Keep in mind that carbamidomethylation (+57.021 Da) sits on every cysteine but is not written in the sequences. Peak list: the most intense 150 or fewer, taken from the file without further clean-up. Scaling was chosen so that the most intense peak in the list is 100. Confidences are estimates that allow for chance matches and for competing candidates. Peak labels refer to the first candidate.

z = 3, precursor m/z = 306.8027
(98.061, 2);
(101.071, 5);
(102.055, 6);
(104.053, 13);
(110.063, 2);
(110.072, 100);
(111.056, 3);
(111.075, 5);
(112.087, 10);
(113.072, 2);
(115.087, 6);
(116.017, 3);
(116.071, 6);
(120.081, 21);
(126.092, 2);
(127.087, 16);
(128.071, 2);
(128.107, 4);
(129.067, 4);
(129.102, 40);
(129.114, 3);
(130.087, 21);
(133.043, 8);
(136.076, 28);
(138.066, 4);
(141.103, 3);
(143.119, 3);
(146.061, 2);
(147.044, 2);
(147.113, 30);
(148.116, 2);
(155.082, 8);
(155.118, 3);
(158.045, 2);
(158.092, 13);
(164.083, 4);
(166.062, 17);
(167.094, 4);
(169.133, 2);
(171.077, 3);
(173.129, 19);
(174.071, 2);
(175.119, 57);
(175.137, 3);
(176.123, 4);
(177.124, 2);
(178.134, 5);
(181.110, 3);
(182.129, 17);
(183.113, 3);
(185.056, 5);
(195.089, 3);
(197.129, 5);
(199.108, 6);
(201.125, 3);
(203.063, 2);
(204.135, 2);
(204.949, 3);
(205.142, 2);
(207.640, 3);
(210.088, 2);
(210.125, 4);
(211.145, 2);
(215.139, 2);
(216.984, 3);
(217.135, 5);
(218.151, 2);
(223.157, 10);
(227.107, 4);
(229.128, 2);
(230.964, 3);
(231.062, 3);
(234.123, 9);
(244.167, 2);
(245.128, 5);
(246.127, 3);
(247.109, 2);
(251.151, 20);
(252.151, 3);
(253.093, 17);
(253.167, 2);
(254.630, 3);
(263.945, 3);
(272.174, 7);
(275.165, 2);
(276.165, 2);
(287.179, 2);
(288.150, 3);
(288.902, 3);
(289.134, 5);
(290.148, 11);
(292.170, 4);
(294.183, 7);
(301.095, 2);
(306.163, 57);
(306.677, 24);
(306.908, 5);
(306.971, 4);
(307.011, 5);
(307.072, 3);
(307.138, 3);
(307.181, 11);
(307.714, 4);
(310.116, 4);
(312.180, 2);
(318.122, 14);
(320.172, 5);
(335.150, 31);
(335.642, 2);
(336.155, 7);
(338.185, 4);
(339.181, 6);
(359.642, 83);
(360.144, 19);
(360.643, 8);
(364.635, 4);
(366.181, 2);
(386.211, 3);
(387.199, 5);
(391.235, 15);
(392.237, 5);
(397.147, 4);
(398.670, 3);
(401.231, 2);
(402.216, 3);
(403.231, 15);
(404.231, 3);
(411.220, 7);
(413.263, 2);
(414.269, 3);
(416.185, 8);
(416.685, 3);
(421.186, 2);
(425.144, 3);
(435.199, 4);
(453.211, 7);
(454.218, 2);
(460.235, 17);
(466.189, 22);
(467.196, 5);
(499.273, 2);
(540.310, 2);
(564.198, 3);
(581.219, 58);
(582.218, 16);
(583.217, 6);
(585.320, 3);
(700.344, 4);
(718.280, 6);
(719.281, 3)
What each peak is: 104.05 (immonium M); 110.07 (immonium H); 111.08 (immonium H M+1); 112.09 (immonium R-NH3); 129.11 (immonium R); 133.04 (immonium C(cam)); 158.09 (y1-NH3); 173.13 (a2); 175.12 (y1); 176.12 (y1 M+1); 183.11 (b2-H2O); 201.13 (b2); 223.16 (internal LH-CO); 227.11 (b4++); 251.15 (internal LH); 252.15 (internal LH M+1); 253.09 (internal HD); 318.12 (y2-NH3); 320.17 (b3-H2O); 335.15 (y2); 336.16 (y2 M+1); 338.19 (b3); 359.64 (y5++); 360.14 (y5++ M+1); 360.64 (y5++ M+2); 366.18 (internal LHD); 416.19 (y6++); 416.69 (y6++ M+1); 435.20 (b4-H2O); 453.21 (b4); 454.22 (b4 M+1); 466.19 (y3); 467.20 (y3 M+1); 564.20 (y4-NH3); 581.22 (y4); 582.22 (y4 M+1); 583.22 (y4 M+2); 718.28 (y5); 719.28 (y5 M+1)
Suggested sequence: SLHDMCR
Probability correct: 99%
Formula: C35H59N13O12S2 | Monoisotopic mass: 917.3848 Da | Bond coverage: 6 of 6 | Protein match: UDP-glucose 4-epimerase (101741353, A0A8R2M623) | Position in protein: 339-345 | Neutral mass: 917.386 Da | Order taken from the database: none

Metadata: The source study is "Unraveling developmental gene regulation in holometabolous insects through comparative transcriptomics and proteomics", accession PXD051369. Organism(s): Bombyx mori. Sample conditions: material: whole animal; time: pupa, day 3 post-pupation; stage: pupa. Cleavage enzyme: trypsin. Run on Orbitrap Exploris 480, fragmented with HCD.